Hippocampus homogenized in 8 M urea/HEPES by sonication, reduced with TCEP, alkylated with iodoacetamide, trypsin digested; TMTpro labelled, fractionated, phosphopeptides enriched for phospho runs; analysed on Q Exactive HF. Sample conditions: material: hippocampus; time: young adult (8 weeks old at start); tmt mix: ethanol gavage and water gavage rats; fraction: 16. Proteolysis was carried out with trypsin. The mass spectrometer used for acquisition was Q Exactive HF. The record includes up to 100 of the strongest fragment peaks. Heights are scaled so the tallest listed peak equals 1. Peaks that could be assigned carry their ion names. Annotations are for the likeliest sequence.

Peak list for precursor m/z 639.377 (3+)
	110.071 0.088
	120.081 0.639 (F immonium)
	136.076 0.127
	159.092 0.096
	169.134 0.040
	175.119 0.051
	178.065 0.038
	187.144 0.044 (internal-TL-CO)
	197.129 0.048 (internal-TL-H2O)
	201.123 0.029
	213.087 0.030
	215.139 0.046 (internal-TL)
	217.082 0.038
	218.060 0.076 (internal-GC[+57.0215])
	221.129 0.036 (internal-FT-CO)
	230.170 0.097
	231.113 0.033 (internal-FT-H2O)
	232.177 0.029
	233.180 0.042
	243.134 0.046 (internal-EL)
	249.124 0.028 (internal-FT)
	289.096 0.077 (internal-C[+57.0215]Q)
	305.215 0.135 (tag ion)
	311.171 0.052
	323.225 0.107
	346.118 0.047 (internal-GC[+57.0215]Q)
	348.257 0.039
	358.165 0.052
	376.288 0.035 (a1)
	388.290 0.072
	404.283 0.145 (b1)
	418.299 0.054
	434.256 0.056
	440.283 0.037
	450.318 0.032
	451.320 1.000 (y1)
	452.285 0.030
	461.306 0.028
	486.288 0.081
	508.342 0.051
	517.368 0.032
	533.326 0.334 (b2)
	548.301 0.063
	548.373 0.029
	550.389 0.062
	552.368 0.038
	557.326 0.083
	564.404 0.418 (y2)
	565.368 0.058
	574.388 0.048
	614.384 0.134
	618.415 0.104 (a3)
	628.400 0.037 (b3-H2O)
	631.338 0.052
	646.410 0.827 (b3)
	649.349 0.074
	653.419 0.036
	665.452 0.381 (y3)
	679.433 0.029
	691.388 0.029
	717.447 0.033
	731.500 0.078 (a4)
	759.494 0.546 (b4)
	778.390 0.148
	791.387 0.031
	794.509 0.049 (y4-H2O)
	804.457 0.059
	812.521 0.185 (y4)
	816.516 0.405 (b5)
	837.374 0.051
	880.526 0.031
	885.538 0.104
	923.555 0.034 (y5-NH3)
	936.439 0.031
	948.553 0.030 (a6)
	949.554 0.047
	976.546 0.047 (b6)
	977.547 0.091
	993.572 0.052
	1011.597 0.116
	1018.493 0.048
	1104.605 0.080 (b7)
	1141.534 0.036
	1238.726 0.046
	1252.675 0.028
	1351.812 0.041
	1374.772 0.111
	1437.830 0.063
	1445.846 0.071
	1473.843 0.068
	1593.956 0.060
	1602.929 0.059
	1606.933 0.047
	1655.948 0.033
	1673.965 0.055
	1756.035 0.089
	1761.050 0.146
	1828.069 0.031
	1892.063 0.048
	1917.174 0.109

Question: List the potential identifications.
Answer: {"[+304.2071]-VELLGC[+57.0215]QFTLK[+304.2071]": 0.99}

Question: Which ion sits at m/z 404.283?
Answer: mz=404.283; ion=b1; description=the first residue (V), charge 1+